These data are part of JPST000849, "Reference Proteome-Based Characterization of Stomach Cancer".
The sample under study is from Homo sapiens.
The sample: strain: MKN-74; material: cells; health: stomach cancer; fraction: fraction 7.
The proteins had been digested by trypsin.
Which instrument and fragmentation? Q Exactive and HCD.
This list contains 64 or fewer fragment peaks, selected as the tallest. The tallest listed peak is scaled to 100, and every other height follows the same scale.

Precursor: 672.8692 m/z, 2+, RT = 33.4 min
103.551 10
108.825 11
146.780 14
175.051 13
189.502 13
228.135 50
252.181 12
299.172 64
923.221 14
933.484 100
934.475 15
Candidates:
* VQALPTPATNGNR(+6.02) (confidence 0.65)
Neutral mass: 1343.724 Da
Fragment assignments: {"b2": 228.135, "b3": 299.172, "y9": 933.484}